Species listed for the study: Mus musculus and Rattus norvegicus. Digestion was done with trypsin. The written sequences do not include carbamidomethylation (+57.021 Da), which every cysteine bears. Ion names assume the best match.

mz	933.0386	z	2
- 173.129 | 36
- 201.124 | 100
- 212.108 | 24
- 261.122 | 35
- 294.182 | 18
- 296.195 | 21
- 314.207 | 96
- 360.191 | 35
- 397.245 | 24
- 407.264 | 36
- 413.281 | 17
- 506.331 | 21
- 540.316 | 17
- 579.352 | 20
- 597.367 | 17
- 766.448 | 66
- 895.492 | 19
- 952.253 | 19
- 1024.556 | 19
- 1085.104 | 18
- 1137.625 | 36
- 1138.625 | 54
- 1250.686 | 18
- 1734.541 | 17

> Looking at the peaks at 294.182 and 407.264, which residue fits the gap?
Spacing 113.082 -> leucine or isoleucine (L/I), residue mass 113.084.

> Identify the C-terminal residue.
It is lysine (K).

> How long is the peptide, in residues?
16 amino acid residues.

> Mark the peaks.
y(2)+ 294.182
y(3)+ 407.264
y(4)+ 506.331
y(6)+ 766.448
y(7)+ 895.492
y(9)+ 1137.625
y(10)+ 1250.686
b(2)+ 201.124
b(3)+ 314.207
b(4)+ 413.281
b(3)-H2O+ 296.195
b(6)-H2O+ 597.367
a(2)+ 173.129
PY internal 261.122
PYV internal 360.191

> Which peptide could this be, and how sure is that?
1. SLIVTTILEEPYVLFK | confident

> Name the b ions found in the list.
b2, b3 and b4.

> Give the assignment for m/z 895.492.
The ion at m/z 895.492 is y(7)+, corresponding to the last 7 residues (EPYVLFK), charge 1+.